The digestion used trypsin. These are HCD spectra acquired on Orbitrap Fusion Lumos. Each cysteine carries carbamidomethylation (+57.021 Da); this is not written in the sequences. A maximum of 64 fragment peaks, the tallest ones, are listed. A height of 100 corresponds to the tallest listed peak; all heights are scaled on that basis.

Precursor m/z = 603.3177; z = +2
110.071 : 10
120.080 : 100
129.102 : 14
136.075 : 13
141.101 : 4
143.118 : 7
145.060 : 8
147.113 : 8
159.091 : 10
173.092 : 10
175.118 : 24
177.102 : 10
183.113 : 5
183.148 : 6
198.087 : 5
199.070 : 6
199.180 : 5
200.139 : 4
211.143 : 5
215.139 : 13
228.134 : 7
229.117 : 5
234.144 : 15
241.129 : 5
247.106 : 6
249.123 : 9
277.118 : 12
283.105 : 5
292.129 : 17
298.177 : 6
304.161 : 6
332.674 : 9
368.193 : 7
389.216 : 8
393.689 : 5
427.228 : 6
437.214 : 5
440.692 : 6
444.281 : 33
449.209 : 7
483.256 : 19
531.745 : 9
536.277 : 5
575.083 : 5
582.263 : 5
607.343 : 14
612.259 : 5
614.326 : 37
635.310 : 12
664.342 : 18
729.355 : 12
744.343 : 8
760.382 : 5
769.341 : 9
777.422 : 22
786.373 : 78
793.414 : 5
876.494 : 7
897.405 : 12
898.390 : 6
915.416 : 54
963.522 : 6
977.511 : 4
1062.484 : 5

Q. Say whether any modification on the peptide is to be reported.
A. No modifications to list.

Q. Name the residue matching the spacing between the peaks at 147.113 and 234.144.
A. The gap equals 87.031 and corresponds to serine (S), which has a residue mass of 87.032.

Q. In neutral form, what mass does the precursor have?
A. The m/z less the proton mass (1.00728), all multiplied by 2, is 1204.621 Da.

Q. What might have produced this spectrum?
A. QNGLWYPLSK
Conf.: 99%

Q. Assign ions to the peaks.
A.
* 129.10 = y1-H2O
* 136.08 = imm Y
* 147.11 = y1
* 159.09 = imm W
* 234.14 = y2
* 283.11 = b3-NH3
* 444.28 = y4
* 582.26 = b5-NH3
* 607.34 = y5
* 744.34 = b6-H2O
* 963.52 = y8

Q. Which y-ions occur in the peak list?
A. y1, y2, y4, y5 and y8.

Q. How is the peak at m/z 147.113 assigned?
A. The signal at m/z 147.113 is annotated y1: the last residue (K), charge 1+.